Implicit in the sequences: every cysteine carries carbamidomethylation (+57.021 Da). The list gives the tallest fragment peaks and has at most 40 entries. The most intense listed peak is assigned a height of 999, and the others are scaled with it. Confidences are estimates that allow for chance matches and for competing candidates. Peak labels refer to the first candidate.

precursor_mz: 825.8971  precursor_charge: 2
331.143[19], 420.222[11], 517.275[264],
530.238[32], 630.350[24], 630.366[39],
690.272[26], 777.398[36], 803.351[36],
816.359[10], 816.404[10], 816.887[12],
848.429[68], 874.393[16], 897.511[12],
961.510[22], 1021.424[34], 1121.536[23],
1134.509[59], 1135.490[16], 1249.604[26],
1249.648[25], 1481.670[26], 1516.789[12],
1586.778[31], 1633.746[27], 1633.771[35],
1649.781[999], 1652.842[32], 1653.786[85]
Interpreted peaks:
* 420.222 = y4
* 517.275 = y5
* 630.350 = y6
* 777.398 = y7
* 848.429 = y8
* 961.510 = y9
* 1121.536 = y10
* 1249.604 = y11
* 331.143 = b3
* 530.238 = b5
* 690.272 = b6
* 803.351 = b7
* 874.393 = b8
* 1021.424 = b9
* 1134.509 = b10
* 897.511 = y9-64
* 816.887 = p-18(2+)
Best match: IGCAQCLAM(ox)IPGTSR - 99%
Formula: C66H115N21O22S3
Theoretical neutral mass: 1649.7688 Da
Bonds covered: 9 of 14
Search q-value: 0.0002
Observed mass: 1649.780 Da
Order not shown by the fragments: I1-C3, G12-R15

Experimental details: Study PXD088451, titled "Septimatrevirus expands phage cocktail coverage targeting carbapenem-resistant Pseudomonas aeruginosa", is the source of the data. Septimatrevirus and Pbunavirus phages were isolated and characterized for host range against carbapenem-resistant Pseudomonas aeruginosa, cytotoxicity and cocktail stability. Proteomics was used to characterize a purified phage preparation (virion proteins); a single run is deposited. The peptides come from proteins digested with trypsin. The instrument was timsTOF HT.